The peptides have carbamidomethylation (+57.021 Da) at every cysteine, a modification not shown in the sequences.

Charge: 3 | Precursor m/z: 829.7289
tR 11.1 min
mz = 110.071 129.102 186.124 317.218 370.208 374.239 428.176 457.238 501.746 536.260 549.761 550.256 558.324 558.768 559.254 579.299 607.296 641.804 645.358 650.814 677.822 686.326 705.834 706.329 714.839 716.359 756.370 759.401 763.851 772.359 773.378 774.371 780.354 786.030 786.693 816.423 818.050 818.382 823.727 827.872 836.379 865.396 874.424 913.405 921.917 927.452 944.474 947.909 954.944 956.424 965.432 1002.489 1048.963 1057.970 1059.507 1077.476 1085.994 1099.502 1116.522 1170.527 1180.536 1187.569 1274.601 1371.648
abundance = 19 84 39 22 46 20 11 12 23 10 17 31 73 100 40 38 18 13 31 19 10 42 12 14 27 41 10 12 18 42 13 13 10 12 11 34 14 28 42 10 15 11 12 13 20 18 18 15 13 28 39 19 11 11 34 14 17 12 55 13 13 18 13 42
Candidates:
* KGGQAHHGTQNPSQDQGNSPSGKGL	almost certain, 99%
Theoretical neutral mass: 2486.1647 Da; Precursor mass error: +0.1 ppm; Matched intensity: 81%; Backbone bonds with an ion: 17 of 24; Specificity: one end was not made by the enzyme
Interpreted peaks: 558.768 b11++, 558.324 y6, 1116.522 b11, 370.208 internal PSGK, 686.326 y14++, 772.359 b15++, 823.727 p-H2O+++, 1371.648 y14, 716.359 b7, 965.432 b19++, 186.124 b2, 579.299 b6, 816.423 y9, 1059.507 y11, 645.358 y7, 550.256 b11-NH3++, 956.424 b19-H2O++, 714.839 b14++, 501.746 b10++, 317.218 y3, 374.239 y4, 921.917 b18++, 650.814 b13++, 1002.489 b10, 110.071 immonium H, 607.296 b12++, 944.474 y10, 1187.569 y12, 927.452 y10-NH3, 763.851 b15-NH3++, 1085.994 b22++, 549.761 b11-H2O++, 836.379 b16++, 706.329 b14-NH3++, 1077.476 b22-NH3++, 954.944 y19++, 773.378 b8, 1170.527 y12-NH3, 913.405 b18-NH3++, 641.804 b13-H2O++, 1274.601 y13, 874.424 b9, 705.834 b14-H2O++, 1099.502 b11-NH3, 759.401 y8, 428.176 internal PSQD, 1048.963 b21-NH3++, 677.822 y14-NH3++, 827.872 b16-NH3++

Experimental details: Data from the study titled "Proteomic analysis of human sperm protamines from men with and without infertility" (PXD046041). This one is from Homo sapiens. Experimental condition: material: sperm; extract: acid-extracted protamines, gel bands of protamine 1 and 2. Protease: chymotrypsin. Data were collected on Orbitrap Fusion Lumos.